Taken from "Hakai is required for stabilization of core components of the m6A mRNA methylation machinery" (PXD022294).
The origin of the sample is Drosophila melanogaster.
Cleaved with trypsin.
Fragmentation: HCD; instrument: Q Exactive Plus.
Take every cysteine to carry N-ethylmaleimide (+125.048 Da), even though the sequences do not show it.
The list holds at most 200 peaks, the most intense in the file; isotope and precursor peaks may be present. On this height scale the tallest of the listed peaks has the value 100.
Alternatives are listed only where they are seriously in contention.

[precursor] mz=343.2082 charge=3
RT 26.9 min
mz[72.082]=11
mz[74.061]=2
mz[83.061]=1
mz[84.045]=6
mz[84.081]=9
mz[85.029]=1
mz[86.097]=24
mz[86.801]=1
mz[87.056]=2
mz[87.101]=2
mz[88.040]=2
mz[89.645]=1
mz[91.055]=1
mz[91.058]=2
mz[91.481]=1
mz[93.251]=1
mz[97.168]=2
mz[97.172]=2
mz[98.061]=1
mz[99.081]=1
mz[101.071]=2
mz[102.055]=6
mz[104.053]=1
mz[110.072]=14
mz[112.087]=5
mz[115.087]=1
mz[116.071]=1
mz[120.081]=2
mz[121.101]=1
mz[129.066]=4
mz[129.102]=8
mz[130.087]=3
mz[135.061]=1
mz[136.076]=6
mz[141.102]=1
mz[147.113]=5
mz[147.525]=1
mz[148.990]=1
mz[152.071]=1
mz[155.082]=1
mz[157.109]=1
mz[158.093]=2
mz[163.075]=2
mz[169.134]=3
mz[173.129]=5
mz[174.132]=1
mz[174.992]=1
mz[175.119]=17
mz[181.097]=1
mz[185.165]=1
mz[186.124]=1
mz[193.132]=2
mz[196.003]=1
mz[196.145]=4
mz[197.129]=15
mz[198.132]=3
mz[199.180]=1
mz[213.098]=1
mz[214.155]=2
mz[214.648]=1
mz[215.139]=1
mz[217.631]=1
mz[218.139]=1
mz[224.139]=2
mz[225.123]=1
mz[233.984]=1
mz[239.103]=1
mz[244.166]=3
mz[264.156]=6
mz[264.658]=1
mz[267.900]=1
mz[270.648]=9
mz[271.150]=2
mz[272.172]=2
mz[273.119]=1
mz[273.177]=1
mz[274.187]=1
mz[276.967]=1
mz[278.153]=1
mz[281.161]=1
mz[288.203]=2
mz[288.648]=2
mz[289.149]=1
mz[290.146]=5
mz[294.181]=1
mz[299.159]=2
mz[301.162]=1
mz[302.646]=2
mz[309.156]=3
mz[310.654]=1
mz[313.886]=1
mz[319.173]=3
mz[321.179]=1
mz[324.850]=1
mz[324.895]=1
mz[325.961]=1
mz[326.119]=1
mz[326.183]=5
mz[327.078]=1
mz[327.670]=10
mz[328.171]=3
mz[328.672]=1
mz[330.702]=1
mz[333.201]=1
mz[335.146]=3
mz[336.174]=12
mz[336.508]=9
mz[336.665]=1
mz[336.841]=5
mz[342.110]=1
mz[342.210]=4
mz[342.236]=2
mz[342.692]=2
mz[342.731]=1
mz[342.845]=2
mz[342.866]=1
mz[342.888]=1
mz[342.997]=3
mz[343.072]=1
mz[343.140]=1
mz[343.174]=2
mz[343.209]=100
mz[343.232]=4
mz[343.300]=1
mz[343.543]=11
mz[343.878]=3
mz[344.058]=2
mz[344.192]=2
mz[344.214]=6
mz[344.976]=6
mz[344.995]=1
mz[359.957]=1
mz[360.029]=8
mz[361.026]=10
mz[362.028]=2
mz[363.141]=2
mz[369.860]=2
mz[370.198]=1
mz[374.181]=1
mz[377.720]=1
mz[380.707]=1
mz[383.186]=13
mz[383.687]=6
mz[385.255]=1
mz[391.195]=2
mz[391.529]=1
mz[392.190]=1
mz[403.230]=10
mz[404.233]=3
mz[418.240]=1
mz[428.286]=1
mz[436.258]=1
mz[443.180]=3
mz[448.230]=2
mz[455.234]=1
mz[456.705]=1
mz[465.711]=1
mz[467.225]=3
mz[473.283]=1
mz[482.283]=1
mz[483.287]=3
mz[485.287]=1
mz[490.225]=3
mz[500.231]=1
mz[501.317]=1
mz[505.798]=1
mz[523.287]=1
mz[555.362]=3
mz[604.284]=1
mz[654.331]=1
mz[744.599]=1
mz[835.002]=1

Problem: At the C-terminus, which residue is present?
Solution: It is arginine (R).

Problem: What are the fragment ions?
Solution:
- 175.12: y(1) +R
- 274.19: y(2) +V
- 501.32: y(4) +NL
- 436.26: y(7)++ +RVD
- 157.11: b(2)++ +RR
- 264.16: b(4)++ +VD
- 321.18: b(5)++ +N
- 377.72: b(6)++ +L
- 158.09: y(1)-NH3
- 343.21: p+++
- 72.08: immonium V
- 86.10: immonium L/I
- 87.06: immonium N
- 88.04: immonium D
- 112.09: immonium R-NH3
- 87.10: immonium L/I isotope
- 264.66: b(4)++ isotope
- 343.54: p+++ isotope
- 343.88: p+++ 2nd isotope

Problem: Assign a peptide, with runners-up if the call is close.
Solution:
1. RRVDNLVR (95%)

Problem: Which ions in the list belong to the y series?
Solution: y1, y2, y4 and y7.

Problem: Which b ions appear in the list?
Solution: b2, b4, b5 and b6.

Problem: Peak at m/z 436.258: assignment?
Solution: The peak at m/z 436.258 is y(7)++: the last 7 residues (RVDNLVR), charge 2+.

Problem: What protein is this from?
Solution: ATP-dependent RNA helicase p62 (Rm62, P19109), residues 541 to 548 (other genes whose proteins hold it: 1).